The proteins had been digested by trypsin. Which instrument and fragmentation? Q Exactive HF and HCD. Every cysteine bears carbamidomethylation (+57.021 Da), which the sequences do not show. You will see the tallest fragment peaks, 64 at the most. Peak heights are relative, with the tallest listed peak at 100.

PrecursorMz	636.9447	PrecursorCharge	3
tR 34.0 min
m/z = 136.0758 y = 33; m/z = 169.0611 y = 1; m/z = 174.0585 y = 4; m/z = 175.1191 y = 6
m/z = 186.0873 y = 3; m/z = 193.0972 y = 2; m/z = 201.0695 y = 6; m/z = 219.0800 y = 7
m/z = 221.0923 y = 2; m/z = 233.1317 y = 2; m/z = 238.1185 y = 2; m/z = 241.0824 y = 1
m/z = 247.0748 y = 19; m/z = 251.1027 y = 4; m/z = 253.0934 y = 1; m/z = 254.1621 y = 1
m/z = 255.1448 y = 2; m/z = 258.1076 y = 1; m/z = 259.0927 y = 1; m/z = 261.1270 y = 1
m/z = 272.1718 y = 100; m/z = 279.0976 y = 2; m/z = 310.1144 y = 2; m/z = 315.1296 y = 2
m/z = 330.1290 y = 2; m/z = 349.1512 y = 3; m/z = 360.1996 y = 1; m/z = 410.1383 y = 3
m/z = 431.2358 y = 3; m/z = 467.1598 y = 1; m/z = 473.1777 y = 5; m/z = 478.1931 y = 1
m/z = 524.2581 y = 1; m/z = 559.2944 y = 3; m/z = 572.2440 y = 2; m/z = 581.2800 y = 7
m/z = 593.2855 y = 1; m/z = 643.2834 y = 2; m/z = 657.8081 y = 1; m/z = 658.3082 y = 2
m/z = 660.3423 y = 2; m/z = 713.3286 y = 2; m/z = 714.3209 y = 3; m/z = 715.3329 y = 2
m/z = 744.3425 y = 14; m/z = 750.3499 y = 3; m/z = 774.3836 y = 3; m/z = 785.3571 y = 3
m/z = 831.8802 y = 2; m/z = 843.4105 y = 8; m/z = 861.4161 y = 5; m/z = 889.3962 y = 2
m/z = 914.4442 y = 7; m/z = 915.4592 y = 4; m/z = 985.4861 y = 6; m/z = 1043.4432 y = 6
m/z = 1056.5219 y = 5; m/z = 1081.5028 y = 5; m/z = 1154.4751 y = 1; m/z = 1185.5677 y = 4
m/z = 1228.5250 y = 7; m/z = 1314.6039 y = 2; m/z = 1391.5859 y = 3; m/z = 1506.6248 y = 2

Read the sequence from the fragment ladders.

Precursor (3+) at m/z 636.9447: neutral mass 1907.812 Da.

y ions read from the C-terminal end; the starting point is water plus a proton (19.018):
y1 175.1191: +156.1013 = R
y2 272.1718: +97.0527 = P
y4 524.2581: +252.0863 = maybe D + H; order not shown
y5 581.2800: +57.0219 = G
y6 744.3425: +163.0625 = Y
y7 843.4105: +99.0680 = V
y8 914.4442: +71.0337 = A
y9 985.4861: +71.0419 = A
y10 1056.5219: +71.0358 = A
y11 1185.5677: +129.0458 = E
y12 1314.6039: +129.0362 = E
Between the last y ion and the whole peptide (MH+): 594.22 = an unresolved gap

The b series goes from the N-terminus, and its starting value is a proton (1.007):
b2 247.0748: +246.0675 = maybe D + M; order not shown
b3 410.1383: +163.0635 = Y
b4 467.1598: +57.0215 = G

Given the precursor mass, the b ion at 467.1598 and the y ion at 1314.6039 break bonds that are 128.06 apart: Q

The steps fix [gap 246.0675]YGQEEAAAVYG[gap 252.0863]PR, where a mass stands for residues that they leave open.

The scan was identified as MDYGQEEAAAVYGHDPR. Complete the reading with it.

The gap of 246.0675 is MD, calculated 246.067.
The gap of 252.0863 is HD, calculated 252.086.
The whole peptide comes to 1907.811 Da, against 1907.812 measured.

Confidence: 99%
Annotation:
y1	175.1191
y2	272.1718
y4	524.2581
y5	581.2800
y6	744.3425
y7	843.4105
y8	914.4442
y9	985.4861
y10	1056.5219
y11	1185.5677
y11++	593.2855
y12	1314.6039
y12++	657.8081
y14++	750.3499
y15++	831.8802
y16++	889.3962
b2	247.0748
b3	410.1383
b4	467.1598
y2-H2O	254.1621
y2-NH3	255.1448
y13-NH3++	713.3286
a2	219.0800
int(GQ)	186.0873
int(YG-CO)	193.0972
int(YG)	221.0923
int(EE-H2O)	241.0824
int(DY-CO)	251.1027
int(HD)	253.0934
int(QE)	258.1076
int(EE)	259.0927
int(DY)	279.0976
int(GHD)	310.1144
int(GQE)	315.1296
int(EEA)	330.1290
int(YGQ)	349.1512
int(YGHD)	473.1777
int(YGQE)	478.1931
Imm-Y	136.0758
y12++ M+1	658.3082